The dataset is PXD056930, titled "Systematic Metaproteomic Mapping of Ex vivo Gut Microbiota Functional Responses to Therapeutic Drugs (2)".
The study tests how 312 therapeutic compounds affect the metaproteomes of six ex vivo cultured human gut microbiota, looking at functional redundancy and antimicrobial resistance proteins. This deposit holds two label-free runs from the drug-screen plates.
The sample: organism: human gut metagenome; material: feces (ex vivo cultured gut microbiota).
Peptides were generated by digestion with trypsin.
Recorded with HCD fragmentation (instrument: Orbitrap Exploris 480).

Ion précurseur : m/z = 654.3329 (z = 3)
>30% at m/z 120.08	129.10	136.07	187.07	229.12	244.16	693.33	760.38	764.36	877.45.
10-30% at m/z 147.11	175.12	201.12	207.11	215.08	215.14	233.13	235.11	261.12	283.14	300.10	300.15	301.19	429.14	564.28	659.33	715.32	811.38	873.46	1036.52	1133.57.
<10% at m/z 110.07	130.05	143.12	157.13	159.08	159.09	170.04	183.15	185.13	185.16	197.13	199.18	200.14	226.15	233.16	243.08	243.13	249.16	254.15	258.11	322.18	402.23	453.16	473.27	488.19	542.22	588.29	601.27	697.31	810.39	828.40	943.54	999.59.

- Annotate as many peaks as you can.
  y1-H2O	129.10
Y immonium	136.07
y1	147.11
y2-H2O	226.15
y2	244.16
b2	258.11
y3	301.19
y4	402.23
y5	473.27
b4	488.19
y6	588.29
b5	601.27
y7	659.33
b6-H2O	697.31
b6	715.32
y8	760.38
b7-H2O	810.39
b7-NH3	811.38
b7	828.40
y9	873.46
y10	1036.52
y11	1133.57

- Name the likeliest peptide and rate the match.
  QETEINLPYITADATGPK (near certain)